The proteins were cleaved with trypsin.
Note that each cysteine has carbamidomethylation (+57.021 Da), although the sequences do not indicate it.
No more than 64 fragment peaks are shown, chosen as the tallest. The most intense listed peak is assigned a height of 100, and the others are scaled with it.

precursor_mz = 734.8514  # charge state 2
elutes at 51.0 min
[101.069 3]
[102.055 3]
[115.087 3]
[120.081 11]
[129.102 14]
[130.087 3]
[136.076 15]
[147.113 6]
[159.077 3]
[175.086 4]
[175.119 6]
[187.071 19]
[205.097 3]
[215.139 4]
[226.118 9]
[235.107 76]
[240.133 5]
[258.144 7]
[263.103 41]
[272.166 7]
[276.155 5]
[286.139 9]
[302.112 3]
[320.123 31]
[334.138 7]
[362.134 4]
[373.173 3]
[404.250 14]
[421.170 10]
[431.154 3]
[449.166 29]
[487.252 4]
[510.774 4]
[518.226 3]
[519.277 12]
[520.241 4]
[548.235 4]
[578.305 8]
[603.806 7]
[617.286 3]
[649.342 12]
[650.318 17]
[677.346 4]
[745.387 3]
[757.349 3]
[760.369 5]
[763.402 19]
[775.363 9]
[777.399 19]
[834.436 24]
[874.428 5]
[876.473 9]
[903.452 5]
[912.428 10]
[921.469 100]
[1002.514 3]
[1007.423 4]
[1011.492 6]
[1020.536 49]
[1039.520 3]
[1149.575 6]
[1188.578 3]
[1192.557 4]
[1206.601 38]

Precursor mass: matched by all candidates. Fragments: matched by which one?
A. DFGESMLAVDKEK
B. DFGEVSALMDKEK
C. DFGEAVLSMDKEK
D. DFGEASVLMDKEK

It's B: DFGEVSALMDKEK. b and y ions matched in the spectrum: 13 for A, 17 for B, 14 for C and 15 for D.

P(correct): 99%
Fragment ions:
mz,ion
921.47,y8
235.11,a2
1020.54,y9
263.10,b2
1206.60,y11
320.12,b3
449.17,b4
834.44,y7
763.40,y6
187.07,internal GE
650.32,y5
404.25,y3
129.10,y1-H2O
519.28,y4
120.08,F immonium
421.17,a4
286.14,internal GEV
334.14,internal FGE
603.81,y11^2+
258.14,y2-H2O
1149.58,y10
147.11,y1
903.45,y8-H2O
276.16,y2
548.24,b5
510.77,y9^2+
520.24,a5
159.08,internal SA
205.10,internal FG
102.06,E immonium
745.39,y6-H2O
130.09,y1-NH3
302.11,b3-H2O
431.15,b4-H2O
Likely interfering peptide: EDKYQNAADQYVQAANAFR (3+), giving y1 175.12, b3 373.17, y5 578.31, y6 649.34, y7 777.40, y8 876.47